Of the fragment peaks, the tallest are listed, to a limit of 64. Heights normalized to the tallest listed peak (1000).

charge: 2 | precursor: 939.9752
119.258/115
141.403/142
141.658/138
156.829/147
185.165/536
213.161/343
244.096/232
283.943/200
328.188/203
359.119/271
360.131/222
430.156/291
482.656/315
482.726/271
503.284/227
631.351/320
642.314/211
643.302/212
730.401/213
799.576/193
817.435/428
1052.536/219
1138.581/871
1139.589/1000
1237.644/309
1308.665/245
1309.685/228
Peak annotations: 503.284: y4+, 631.351: y5+, 730.401: y6+, 817.435: y7+, 1138.581: y10+, 1237.644: y11+, 1308.665: y12+, 213.161: b2+, 328.188: b3+, 642.314: b6+, 185.165: a2+, 244.096: int DQ, 359.119: int DQD, 430.156: int DQDA, 1139.589: y10+ iso1
Sequence: VLDQDAVSSFSVQQVEK [very high]
Modified residues: none; Elemental formula: C81H131N21O30; Precursor error: -0.7 ppm; Matched intensity: 70%; Bond coverage: 9 of 16; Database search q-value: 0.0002; Order taken from the database: V1-L2, Q4-D5, S8-F10, Q14-K17

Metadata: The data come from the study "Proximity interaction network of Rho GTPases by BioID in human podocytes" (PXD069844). Species of origin: Homo sapiens. The digest was prepared with trypsin. Recorded on Orbitrap Fusion.